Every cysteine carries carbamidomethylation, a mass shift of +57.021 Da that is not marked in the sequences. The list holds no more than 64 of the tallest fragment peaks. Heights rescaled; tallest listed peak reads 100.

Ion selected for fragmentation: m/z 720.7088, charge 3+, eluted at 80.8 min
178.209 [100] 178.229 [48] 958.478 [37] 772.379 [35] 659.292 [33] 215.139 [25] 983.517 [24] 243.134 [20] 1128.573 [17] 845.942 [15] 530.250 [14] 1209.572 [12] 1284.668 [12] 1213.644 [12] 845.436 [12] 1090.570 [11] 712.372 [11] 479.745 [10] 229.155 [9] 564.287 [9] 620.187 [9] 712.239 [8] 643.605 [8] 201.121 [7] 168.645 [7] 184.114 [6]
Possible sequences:
  ELLDYK[GG]GVGISVLEMSHR (90%)
Precursor error: +0.0 ppm
Share of listed intensity explained: 45%
Protein match: Phosphoserine aminotransferase (PSAT1, Q9Y617)
Organism: Homo sapiens
Observed mass: 2159.105 Da
Order taken from the database: E1-L2, L3-D4, Y5-K6, G7-V8, G9-I10, S11-V12, M15-R18
What each peak is:
530.250,y4
659.292,y5
772.379,y6
958.478,y8
479.745,y8(2+)
1128.573,y10
1284.668,y12
845.436,y14(2+)
243.134,b2
215.139,a2
845.942,y14(2+) iso1

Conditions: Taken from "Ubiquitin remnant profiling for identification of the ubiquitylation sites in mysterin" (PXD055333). Biological source: Homo sapiens. Experimental condition: strain: HEK293T; material: cells; genotype: mysterin RZ finger mutant (H4509A) overexpression; extract: K-ε-GG ubiquitin remnant peptide enrichment. Peptides were generated by digestion with trypsin. The measurements used Orbitrap Fusion Lumos as the mass spectrometer and HCD for fragmentation.